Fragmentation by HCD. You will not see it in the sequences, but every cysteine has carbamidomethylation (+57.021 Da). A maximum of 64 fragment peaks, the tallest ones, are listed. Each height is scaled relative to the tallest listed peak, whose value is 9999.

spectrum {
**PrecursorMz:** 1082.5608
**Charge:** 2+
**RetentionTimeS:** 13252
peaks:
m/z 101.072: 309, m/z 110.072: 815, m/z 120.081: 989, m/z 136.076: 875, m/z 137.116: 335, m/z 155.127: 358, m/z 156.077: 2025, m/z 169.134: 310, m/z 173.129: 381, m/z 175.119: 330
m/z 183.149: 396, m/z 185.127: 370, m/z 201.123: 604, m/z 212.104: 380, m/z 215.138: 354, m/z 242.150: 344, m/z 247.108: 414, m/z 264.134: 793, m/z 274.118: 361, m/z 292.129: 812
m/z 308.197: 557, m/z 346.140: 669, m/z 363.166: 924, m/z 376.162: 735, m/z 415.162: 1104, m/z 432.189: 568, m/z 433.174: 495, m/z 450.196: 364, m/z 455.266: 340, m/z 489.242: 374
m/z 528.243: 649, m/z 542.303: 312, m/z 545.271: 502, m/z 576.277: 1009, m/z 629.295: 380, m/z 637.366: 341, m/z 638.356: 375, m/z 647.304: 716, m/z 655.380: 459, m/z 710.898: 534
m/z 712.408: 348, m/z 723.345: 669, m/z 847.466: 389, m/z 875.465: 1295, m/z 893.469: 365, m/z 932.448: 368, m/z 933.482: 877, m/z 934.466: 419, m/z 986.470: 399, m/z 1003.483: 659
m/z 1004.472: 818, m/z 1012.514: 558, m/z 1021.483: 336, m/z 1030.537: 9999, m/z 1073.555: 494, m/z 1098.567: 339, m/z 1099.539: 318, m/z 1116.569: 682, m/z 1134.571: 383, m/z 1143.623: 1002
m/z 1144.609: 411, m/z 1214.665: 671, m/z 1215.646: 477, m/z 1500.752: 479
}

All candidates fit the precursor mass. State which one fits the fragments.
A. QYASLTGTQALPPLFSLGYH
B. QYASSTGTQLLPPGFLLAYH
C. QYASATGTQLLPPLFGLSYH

A, peptide QYASLTGTQALPPLFSLGYH. Matches (b and y ions) = 14 for A, 4 for B and 11 for C.

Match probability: 0.99
Fragment matches: 156.077 (y1), 376.162 (y3), 489.242 (y4), 576.277 (y5), 723.345 (y6), 933.482 (y8), 1030.537 (y9), 1143.623 (y10), 1214.665 (y11), 292.129 (b2), 363.166 (b3), 450.196 (b4), 1021.483 (b10), 1134.571 (b11), 1012.514 (y9-H2O), 274.118 (b2-H2O), 346.140 (b3-NH3), 432.189 (b4-H2O), 433.174 (b4-NH3), 545.271 (b5-H2O), 647.304 (b6-NH3), 932.448 (b9-H2O), 1003.483 (b10-H2O), 1004.472 (b10-NH3), 1116.569 (b11-H2O), 101.072 (a1), 264.134 (a2), 1073.555 (precursor-H2O++), 173.129 (SL-CO internal), 185.127 (AL internal), 201.123 (SL internal), 215.138 (LT internal), 308.197 (LPP internal), 455.266 (PPLF internal), 655.380 (PPLFSL internal), 110.072 (immonium H), 120.081 (immonium F), 136.076 (immonium Y)